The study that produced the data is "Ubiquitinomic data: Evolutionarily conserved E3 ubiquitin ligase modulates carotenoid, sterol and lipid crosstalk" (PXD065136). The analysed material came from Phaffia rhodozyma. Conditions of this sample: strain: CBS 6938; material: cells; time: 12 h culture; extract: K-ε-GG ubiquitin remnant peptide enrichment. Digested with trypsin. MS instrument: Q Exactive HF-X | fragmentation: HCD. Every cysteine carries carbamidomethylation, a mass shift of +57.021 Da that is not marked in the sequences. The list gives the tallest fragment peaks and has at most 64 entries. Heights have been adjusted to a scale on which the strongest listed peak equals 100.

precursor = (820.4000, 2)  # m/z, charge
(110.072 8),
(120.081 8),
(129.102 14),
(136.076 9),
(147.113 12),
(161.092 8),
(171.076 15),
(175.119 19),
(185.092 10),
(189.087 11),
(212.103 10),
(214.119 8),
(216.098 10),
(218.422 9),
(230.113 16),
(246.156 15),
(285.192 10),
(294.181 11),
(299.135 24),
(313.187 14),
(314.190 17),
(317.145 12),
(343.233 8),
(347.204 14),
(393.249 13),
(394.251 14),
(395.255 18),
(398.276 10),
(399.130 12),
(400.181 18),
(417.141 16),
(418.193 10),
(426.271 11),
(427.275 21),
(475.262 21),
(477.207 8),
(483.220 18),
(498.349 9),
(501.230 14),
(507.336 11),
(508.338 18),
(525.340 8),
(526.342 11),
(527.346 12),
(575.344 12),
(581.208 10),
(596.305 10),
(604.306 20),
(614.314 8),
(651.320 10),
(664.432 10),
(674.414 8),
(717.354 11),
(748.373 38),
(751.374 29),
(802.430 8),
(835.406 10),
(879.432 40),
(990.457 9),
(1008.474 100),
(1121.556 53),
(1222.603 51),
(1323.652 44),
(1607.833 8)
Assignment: TSQTTIEQFEQTAR (0.99)
Calculated mass: 1638.7849 Da | Error: +0.3 ppm | Protein match: Cytoskeleton-associated protein and related proteins (A0A0F7SIV1) | Residues: 672-685 | Species: Phaffia rhodozyma
Matched peaks: 120.08 immonium F | 161.09 a2 | 171.08 b2-H2O | 175.12 y1 | 189.09 b2 | 212.10 internal QT-H2O | 216.10 internal SQ | 230.11 internal QT | 246.16 y2 | 299.14 b3-H2O | 317.15 b3 | 347.20 y3 | 400.18 b4-H2O | 418.19 b4 | 475.26 y4 | 501.23 b5-H2O | 604.31 y5 | 614.31 b6-H2O | 717.35 y12-H2O++ | 751.37 y6 | 879.43 y7 | 990.46 y8-H2O | 1008.47 y8 | 1121.56 y9 | 1222.60 y10 | 1323.65 y11